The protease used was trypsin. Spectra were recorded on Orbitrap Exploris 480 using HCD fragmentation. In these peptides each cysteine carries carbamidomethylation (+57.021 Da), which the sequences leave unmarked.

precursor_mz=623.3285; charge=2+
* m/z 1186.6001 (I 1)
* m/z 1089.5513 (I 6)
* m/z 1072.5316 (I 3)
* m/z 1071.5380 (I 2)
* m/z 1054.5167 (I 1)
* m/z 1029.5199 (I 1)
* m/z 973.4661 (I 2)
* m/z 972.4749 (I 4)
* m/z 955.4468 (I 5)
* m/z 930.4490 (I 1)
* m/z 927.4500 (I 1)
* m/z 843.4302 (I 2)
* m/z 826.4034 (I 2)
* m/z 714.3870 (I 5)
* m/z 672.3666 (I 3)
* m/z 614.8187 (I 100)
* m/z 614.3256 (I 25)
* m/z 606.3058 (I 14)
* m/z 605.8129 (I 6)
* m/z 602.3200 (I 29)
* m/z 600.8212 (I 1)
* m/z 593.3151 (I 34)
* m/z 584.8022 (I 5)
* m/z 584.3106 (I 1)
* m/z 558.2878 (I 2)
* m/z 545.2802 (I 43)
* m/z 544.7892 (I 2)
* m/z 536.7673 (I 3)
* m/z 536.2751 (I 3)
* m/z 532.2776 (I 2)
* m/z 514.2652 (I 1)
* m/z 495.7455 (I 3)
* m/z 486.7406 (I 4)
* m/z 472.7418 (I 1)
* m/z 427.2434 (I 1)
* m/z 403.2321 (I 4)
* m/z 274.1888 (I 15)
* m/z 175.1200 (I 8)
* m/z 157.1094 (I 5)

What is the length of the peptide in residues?
Peptide length = 11 residues.

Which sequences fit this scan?
RGAAAMREEVR, 0.99

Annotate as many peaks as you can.
614.8187 prec-NH3^2, 545.2802 y10^2, 614.3256 prec-H2O^2, 274.1888 y2, 175.1200 y1, 1089.5513 y10, 157.1094 y1-H2O, 714.3870 b7, 955.4468 b9-NH3, 972.4749 b9, 486.7406 b9^2, 403.2321 y3, 536.2751 b10^2, 1072.5316 y10-NH3, 536.7673 y10-NH3^2, 1071.5380 b10, 826.4034 b8-NH3, 843.4302 b8, 532.2776 y4, 558.2878 b6, 514.2652 y4-H2O, 1054.5167 b10-NH3, 472.7418 y8-NH3^2, 427.2434 b5

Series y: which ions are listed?
y1, y2, y3, y4 and y10.